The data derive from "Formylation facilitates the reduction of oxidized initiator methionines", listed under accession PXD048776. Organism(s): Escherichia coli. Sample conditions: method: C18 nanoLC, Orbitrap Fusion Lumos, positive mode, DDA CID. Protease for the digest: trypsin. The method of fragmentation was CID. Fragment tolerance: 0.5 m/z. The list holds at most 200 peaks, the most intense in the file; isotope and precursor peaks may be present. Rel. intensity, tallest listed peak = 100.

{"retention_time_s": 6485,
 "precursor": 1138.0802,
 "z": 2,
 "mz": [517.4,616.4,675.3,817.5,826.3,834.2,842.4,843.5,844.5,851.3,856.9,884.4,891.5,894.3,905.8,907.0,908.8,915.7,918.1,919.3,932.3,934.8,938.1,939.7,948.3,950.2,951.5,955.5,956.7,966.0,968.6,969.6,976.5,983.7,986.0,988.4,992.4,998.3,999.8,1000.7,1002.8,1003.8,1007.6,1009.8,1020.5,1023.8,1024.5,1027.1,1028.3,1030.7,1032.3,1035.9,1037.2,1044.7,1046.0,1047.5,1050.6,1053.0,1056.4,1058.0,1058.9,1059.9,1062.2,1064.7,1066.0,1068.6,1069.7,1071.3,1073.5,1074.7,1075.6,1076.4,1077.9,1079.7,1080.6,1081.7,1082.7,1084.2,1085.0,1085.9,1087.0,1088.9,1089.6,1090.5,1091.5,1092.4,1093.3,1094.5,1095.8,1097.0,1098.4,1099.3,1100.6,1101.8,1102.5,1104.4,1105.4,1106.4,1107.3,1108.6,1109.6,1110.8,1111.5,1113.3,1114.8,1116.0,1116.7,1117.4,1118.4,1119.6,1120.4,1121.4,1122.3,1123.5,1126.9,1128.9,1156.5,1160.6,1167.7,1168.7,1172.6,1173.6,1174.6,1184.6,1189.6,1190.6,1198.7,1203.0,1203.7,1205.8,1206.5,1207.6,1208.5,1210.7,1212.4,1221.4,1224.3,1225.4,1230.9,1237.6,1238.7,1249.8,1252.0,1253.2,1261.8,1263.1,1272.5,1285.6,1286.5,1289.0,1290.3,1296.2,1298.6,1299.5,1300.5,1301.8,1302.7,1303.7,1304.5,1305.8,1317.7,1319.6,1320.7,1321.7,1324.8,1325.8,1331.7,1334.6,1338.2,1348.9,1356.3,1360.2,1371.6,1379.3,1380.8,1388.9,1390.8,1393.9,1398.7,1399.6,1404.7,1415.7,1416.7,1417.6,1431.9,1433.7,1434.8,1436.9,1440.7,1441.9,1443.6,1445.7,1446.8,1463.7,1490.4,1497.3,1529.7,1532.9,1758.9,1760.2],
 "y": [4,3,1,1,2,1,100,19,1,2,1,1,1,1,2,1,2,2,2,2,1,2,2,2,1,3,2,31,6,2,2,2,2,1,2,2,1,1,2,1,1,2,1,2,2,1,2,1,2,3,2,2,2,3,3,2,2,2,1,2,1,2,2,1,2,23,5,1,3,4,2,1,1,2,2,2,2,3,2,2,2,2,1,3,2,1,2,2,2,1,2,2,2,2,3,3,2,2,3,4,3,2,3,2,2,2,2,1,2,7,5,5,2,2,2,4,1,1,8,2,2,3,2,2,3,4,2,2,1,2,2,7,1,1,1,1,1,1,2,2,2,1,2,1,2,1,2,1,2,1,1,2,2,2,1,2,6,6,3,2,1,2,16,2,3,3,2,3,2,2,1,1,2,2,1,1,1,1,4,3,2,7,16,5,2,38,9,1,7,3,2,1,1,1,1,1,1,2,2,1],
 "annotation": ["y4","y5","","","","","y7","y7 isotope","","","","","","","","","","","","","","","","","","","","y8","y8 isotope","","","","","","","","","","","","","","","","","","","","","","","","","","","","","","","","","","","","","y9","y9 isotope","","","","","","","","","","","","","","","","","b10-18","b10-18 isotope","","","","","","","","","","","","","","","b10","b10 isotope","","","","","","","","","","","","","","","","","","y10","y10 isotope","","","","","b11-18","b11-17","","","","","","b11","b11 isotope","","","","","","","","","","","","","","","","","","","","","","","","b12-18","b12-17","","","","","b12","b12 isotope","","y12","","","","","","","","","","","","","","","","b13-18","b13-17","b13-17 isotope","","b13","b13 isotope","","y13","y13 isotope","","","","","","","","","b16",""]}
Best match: VNSFC(cam)NIDSAVLLPEVWVGR, confident
Mods: carbamidomethylation on C5
Molecular formula: C102H159N27O30S
Precursor error: -0.4 ppm
Matched intensity: 52%
Cleavages seen: 8 of 19
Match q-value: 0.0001
Protein match: Glucose-1-phosphate adenylyltransferase (glgC, P0A6V3)
Neutral mass: 2274.146 Da
Residues whose order the peaks leave open: V1-I7, S9-A10, P14-E15, W17-R20